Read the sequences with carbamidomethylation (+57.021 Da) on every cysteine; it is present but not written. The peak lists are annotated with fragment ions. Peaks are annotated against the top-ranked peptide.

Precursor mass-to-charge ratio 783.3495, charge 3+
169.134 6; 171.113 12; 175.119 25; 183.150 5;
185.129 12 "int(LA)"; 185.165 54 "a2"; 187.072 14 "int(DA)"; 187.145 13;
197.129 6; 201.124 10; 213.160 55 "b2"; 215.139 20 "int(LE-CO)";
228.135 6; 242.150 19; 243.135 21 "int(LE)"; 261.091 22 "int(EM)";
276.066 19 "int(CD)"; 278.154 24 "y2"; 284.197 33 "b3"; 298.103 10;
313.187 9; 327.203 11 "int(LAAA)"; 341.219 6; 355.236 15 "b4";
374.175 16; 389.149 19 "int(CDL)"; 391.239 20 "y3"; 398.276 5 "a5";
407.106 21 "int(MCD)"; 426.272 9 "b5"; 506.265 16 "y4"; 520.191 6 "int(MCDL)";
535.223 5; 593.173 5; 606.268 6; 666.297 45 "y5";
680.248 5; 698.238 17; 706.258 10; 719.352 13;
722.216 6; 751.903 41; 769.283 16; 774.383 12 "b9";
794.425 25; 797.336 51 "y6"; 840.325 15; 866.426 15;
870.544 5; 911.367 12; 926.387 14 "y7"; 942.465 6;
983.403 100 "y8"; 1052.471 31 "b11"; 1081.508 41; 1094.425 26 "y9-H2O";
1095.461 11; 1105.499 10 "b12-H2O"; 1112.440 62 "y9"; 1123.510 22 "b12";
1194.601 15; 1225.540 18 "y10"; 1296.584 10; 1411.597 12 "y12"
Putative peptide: VLAAAGSM(ox)GYDALEGEMCDLMK, probability 99%
Formula: C97H158N24O35S4
Precursor error: +2.7 ppm
Explained intensity: 65%
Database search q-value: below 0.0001
From protein: Heat shock protein 60 (DPMN_062056, A0A9D4HIY9)
Position in protein: 499-520
Protein's organism: Dreissena polymorpha
Residues whose order the peaks leave open: V1-L2, G6-G9, M21-K22

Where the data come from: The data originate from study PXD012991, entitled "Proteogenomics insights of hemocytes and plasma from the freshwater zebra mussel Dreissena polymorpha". The sample derives from Dreissena polymorpha. The digest was prepared with trypsin. Spectra were acquired on Q Exactive.